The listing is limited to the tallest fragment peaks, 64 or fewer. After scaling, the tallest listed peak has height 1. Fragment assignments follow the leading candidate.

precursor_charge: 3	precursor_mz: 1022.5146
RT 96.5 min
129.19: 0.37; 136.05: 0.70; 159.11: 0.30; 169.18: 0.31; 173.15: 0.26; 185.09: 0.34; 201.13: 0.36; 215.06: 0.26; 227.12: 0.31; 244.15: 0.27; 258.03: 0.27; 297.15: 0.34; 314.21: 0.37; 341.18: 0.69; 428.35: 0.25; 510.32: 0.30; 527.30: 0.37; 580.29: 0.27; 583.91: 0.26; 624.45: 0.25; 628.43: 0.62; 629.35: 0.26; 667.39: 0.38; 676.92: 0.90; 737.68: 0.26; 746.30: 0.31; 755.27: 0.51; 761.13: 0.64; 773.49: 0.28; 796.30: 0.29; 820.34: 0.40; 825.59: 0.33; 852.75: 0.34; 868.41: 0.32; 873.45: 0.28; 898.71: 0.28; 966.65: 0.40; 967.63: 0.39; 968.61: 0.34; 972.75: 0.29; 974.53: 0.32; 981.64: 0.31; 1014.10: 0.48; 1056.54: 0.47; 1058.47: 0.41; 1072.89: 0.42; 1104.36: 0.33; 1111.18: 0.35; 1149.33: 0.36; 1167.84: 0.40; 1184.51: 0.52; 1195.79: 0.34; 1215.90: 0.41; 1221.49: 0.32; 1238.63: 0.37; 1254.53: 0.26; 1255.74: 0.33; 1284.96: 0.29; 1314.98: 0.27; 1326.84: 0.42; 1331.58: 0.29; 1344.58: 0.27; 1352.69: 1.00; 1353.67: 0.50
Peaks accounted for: 136.05 -> imm(Y); 173.15 -> a2; 201.13 -> b2; 244.15 -> y2-NH3; 314.21 -> b3; 428.35 -> b4; 510.32 -> b5-NH3; 527.30 -> b5; 624.45 -> y5; 628.43 -> y11^2; 676.92 -> y12^2; 755.27 -> y6; 761.13 -> y14^2; 773.49 -> b13^2; 868.41 -> y7; 873.45 -> y16-H2O^2; 1056.54 -> y9; 1184.51 -> y10; 1221.49 -> b22^2; 1255.74 -> y11; 1352.69 -> y12; 1353.67 -> y12 13C
Rank 1: SLLNVYDQQLQQDPAPAQTSIMSYLNK
Certainty: 90%
Modified residues: none | Chemical formula: C134H213N35O45S | Monoisotopic mass: 3064.5176 Da | Precursor mass error: +1.4 ppm | Explained intensity: 41% | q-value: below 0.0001 | Taxon: Mus musculus | Order not fixed by the main ion series: S1-L2, Y6-D13, P14-A15, T19-S20, S23-K27

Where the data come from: The sample is from Mus musculus. Sample details: strain: TX1072 female embryonic stem cell line or derived clone; material: embryonic stem cell nuclear extract; extract: anti-FLAG immunoprecipitation, on-bead digest. Protease used: trypsin. MS2 spectra: HCD, acquired on Orbitrap Fusion. MS2 resolution: low (0.5 m/z tolerance).